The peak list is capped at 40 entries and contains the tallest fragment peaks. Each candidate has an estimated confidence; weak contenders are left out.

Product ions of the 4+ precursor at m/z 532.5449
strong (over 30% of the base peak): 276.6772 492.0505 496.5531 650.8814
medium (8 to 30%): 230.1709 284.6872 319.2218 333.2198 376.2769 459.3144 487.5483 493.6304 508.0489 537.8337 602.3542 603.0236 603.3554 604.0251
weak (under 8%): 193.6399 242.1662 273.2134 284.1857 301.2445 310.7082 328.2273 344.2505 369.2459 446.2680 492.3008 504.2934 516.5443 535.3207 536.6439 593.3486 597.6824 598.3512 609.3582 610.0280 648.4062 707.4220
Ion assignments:
b1++ 193.6399
tag ion 230.1709
b2++ 242.1662
b3-H3PO4++ 276.6772
b4-H3PO4++ 333.2198
y1 376.2769
b6-H3PO4++ 446.2680
y2-CH4SO 459.3144
prec-H3PO4++++ 508.0489
prec-CH4SO++++ 516.5443
Shortlist:
- [TMT6plex]-RPS[Phospho]LPEEEK[TMT6plex]M[Oxidation]K[TMT6plex]	high, 99%
Mods: a TMT 6/10/11-plex tag on the N-terminus, phosphorylation on S3, a TMT 6/10/11-plex tag on K9, oxidation on M10 and a TMT 6/10/11-plex tag on K11
Formula: C81[13C]12H159N19[15N]3O29PS
Precursor error: +4.2 ppm
Bond coverage: 3 of 10
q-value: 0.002
Protein: Adhesion G protein-coupled receptor B1 (Adgrb1, Q3UHD1)
Position in protein: 1255-1265
Neutral mass: 2126.150 Da
Residues whose order the peaks leave open: S3-M10

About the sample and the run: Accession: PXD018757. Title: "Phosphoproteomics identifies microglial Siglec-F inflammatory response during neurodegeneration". The sample material stems from Mus musculus. Proteins were cut into peptides with trypsin. The data were collected using HCD fragmentation.